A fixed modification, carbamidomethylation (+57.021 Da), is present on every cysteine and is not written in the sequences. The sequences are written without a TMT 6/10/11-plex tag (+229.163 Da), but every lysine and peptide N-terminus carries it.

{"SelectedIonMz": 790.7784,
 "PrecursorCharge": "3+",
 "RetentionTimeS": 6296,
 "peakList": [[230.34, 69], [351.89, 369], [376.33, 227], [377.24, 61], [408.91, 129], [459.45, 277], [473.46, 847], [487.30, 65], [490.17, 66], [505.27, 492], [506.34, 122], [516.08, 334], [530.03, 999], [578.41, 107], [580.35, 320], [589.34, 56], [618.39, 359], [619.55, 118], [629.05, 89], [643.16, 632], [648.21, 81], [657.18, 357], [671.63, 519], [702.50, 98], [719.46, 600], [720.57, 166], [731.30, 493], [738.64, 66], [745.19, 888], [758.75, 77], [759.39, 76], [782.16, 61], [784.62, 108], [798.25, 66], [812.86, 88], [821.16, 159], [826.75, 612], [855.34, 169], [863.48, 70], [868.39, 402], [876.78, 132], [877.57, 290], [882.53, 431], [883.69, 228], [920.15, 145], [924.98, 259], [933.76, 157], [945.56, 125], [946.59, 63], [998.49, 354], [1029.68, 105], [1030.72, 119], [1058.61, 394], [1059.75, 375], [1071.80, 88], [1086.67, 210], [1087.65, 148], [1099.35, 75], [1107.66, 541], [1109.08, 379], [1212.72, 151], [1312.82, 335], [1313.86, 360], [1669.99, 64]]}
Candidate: KDNELPEGFYTIEK, probability 0.99
Chemical formula: C100[13C]12H175N20[15N]3O32 | Theoretical neutral mass: 2369.3087 Da | Bonds covered: 12 of 13 | Source protein: Chromo domain-containing protein (PAPYR_5043, A0ABQ8UIE8) | Position in protein: 10-23 | Species: Paratrimastix pyriformis | Stretches of unproven order: K1-D2
Explained peaks: 530.03 -> b5++; 745.19 -> b9++; 473.46 -> b4++; 643.16 -> b7++; 826.75 -> b10++; 719.46 -> y4; 671.63 -> b8++; 505.27 -> y2; 882.53 -> y5; 1058.61 -> b5; 351.89 -> b2++; 618.39 -> y3; 657.18 -> y9++; 998.49 -> b13++; 1312.82 -> y9; 924.98 -> b12-NH3++ or b12-H2O++; 883.69 -> y5 M+1; 376.33 -> y1; 1086.67 -> y7; 720.57 -> y4 M+1; 933.76 -> b12++; 1087.65 -> y7 M+1; 876.78 -> b11++; 408.91 -> b3++; 945.56 -> b4; 506.34 -> y2 M+1; 1030.72 -> a5; 619.55 -> y3 M+1; 578.41 -> b6++; 1029.68 -> y6; 702.50 -> b2; 487.30 -> y2-H2O; 946.59 -> b4 M+1; 377.24 -> y1 M+1

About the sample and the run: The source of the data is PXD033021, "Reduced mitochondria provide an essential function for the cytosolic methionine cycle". Sample: Paratrimastix pyriformis. Proteolysis: trypsin. Run on Orbitrap Fusion, fragmented with CID. MS2 resolution: low (0.5 m/z tolerance).